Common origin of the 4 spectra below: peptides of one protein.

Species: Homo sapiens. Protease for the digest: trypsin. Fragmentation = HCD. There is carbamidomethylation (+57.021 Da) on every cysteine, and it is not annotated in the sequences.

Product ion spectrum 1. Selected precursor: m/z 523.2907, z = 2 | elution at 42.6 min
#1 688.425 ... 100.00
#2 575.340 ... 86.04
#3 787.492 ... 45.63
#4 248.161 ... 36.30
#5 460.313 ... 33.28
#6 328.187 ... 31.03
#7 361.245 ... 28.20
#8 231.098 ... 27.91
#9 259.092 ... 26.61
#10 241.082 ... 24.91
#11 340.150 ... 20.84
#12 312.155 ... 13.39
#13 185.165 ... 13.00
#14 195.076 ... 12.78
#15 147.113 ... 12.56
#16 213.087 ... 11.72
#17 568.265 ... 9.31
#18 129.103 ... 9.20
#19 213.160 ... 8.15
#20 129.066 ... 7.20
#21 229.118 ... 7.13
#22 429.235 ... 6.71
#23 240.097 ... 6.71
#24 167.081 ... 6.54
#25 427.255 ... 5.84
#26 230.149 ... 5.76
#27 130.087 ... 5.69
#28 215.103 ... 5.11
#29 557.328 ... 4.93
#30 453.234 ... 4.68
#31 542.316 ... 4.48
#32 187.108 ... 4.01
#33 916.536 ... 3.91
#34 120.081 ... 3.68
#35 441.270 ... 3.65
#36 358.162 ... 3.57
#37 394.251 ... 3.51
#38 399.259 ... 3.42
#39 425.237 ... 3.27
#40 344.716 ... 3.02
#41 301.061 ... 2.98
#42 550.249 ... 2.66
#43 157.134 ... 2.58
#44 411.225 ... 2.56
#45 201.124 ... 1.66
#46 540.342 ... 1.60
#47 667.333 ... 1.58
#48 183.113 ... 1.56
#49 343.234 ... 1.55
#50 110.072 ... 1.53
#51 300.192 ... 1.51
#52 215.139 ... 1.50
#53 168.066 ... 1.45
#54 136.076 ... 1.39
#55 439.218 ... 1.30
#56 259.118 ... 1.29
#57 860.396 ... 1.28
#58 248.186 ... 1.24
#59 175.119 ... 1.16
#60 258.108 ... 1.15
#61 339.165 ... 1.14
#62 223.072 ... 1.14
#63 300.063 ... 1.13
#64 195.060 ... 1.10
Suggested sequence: EQ(deam)VLDVLTK
Confidence: 0.99
Peaks accounted for:
y6+ 688.425
y5+ 575.340
y7+ 787.492
y2+ 248.161
y4+ 460.313
internal VLD 328.187
y3+ 361.245
a2+ 231.098
b2+ 259.092
b2-H2O+ 241.082
b3-H2O+ 340.150
internal VL-CO 185.165
y1+ 147.113
b5-H2O+ 568.265
y1-H2O+ 129.103
internal VL 213.160
internal Q(deam)V 229.118
internal DVLT 429.235
internal VLDV 427.255
y2-H2O+ 230.149
y1-NH3+ 130.087
internal DV 215.103
y5-H2O+ 557.328
b4-H2O+ 453.234
internal DV-CO 187.108
y8+ 916.536
internal LDVL 441.270
b3+ 358.162
y7++ 394.251
y6++ 344.716
internal Q(deam)V-CO 201.124
b6-H2O+ 667.333
y3-H2O+ 343.234
internal LT 215.139

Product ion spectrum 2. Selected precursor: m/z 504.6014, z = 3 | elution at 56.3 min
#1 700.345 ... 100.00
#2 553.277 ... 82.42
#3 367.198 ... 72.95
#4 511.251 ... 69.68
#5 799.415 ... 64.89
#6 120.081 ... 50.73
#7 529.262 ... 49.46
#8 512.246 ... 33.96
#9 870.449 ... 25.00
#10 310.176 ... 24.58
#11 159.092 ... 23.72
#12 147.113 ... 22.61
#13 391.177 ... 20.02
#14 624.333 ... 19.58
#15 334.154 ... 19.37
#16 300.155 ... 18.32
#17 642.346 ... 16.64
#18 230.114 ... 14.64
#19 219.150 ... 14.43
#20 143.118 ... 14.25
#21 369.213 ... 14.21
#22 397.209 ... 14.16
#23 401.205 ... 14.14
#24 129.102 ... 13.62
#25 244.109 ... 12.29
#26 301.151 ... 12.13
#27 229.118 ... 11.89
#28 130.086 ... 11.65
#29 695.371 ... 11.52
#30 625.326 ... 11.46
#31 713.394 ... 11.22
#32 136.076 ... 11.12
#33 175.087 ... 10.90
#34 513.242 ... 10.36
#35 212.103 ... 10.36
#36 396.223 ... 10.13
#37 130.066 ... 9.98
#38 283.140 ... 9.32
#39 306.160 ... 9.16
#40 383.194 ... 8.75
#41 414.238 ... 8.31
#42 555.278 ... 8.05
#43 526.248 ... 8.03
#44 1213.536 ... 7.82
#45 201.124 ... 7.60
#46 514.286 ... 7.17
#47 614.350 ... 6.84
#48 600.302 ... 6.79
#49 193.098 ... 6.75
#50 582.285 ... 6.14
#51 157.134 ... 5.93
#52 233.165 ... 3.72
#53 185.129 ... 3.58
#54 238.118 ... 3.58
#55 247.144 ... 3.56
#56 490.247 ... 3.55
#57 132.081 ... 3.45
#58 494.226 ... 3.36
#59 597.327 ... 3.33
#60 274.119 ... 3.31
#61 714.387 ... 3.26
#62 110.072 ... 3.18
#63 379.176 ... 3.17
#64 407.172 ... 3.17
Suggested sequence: QTALDIAVFWGYK
Confidence: 0.99
Peaks accounted for:
y5+ 700.345
y4+ 553.277
y3+ 367.198
b5-H2O+ 511.251
y6+ 799.415
immonium F 120.081
b5+ 529.262
y7+ 870.449
y2+ 310.176
immonium W 159.092
y1+ 147.113
internal FWG 391.177
b6-H2O+ 624.333
internal FW 334.154
internal ALD 300.155
b6+ 642.346
b2+ 230.114
internal VF-CO 219.150
b4-NH3+ 397.209
internal TALD 401.205
y1-H2O+ 129.102
internal WG 244.109
b3+ 301.151
internal LD 229.118
y1-NH3+ 130.086
b7-H2O+ 695.371
b6-NH3+ 625.326
immonium Y 136.076
b2-H2O+ 212.103
b4-H2O+ 396.223
b3-H2O+ 283.140
internal FW-CO 306.160
b4+ 414.238
internal LD-CO 201.124
a6+ 614.350
internal AL-CO 157.134
internal AL 185.129
internal VF 247.144
internal VFWG 490.247
y10-H2O++ 597.327
internal WGY 407.172

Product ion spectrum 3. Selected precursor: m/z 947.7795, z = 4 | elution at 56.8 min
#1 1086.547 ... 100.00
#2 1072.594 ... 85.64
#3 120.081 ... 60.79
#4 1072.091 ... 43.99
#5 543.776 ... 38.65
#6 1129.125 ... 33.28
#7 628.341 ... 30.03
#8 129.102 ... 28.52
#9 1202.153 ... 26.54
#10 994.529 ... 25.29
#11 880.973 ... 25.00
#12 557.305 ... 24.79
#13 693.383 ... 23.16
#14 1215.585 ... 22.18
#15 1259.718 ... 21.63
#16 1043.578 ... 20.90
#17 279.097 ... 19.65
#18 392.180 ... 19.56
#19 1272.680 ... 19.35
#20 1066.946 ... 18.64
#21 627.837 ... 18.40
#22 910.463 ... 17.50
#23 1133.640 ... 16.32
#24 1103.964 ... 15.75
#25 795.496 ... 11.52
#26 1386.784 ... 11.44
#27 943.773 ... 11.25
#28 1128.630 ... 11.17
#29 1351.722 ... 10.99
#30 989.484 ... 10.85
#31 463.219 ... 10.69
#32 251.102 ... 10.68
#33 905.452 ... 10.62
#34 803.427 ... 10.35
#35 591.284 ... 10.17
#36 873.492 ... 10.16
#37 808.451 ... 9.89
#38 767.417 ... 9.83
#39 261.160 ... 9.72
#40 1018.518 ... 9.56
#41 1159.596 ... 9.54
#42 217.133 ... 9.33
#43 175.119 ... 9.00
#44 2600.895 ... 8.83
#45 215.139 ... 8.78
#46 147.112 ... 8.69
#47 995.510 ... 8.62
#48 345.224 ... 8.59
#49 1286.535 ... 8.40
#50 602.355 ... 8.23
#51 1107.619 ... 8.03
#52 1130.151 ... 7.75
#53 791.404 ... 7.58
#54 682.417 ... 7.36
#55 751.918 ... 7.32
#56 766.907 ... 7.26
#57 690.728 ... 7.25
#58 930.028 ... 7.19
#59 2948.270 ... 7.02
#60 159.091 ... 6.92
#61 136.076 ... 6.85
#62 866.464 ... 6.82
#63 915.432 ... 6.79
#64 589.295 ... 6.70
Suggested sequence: DYLAQPEKITLIFLGVELEIKDKLLNYAGEVPR
Confidence: 0.99
Peaks accounted for:
y19++ M+1 1072.594
immonium F 120.081
y19++ 1072.091
y6+ 628.341
y21++ 1202.153
y5+ 557.305
b12++ 693.383
y11+ 1259.718
y18++ 1043.578
b2+ 279.097
b3+ 392.180
b11+ 1272.680
b11-H2O++ 627.837
y20++ 1128.630
b4+ 463.219
a2+ 251.102
y8+ 905.452
b5+ 591.284
y14++ 808.451
internal IF 261.160
y9+ 1018.518
b10+ 1159.596
y1+ 175.119
internal IT 215.139
y7+ 791.404
y13++ 751.918
immonium Y 136.076

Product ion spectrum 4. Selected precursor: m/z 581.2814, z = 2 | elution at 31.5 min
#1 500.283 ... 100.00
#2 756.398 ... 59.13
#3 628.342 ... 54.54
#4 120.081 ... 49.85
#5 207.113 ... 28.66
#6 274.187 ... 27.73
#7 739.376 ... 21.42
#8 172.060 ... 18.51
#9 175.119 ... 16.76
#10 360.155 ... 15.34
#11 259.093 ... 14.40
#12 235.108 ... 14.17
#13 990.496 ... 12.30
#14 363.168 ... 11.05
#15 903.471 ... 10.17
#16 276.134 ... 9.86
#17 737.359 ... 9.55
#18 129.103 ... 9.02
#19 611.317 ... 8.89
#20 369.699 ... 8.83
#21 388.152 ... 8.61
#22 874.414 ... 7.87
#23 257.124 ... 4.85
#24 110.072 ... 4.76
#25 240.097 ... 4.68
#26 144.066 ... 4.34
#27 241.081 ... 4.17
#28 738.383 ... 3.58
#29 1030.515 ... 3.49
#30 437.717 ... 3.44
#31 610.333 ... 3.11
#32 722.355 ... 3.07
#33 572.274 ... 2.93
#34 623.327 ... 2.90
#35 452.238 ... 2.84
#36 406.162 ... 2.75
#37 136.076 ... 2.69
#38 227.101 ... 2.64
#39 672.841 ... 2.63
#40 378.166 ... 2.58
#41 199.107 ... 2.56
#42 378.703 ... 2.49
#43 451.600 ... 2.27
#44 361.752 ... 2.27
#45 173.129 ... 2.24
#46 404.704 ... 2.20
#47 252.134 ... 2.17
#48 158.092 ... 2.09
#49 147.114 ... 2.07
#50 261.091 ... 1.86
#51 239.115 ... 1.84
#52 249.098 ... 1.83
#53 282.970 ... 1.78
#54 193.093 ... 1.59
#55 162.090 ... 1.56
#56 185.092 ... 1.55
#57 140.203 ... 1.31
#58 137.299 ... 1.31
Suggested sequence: (ac)-ESFQQPEVR
Confidence: 0.99
Peaks accounted for:
y4+ 500.283
y6+ 756.398
y5+ 628.342
immonium F 120.081
internal SF-CO 207.113
y2+ 274.187
y6-NH3+ 739.376
b1+ 172.060
y1+ 175.119
b2+ 259.093
internal SF 235.108
y8+ 990.496
internal SFQ 363.168
y7+ 903.471
internal FQ 276.134
y5-NH3+ 611.317
y6-H2O++ 369.699
b3-H2O+ 388.152
internal QQ 257.124
a1+ 144.066
b2-H2O+ 241.081
y6-H2O+ 738.383
y5-H2O+ 610.333
parent-H2O++ 572.274
y7++ 452.238
b3+ 406.162
internal PE 227.101
a3+ 378.166
internal PE-CO 199.107
y6++ 378.703
y1-NH3+ 158.092

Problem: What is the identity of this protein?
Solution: NAD-capped RNA hydrolase NUDT12 (NUDT12, Q9BQG2).

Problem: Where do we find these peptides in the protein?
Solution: QTALDIAVFWGYK (80-92), ESFQQPEVR (167-175), DYLAQPEKITLIFLGVELEIKDKLLNYAGEVPR (186-218), EQVLDVLTK (425-433).

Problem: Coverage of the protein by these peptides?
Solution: 14% (64 of 462 residues).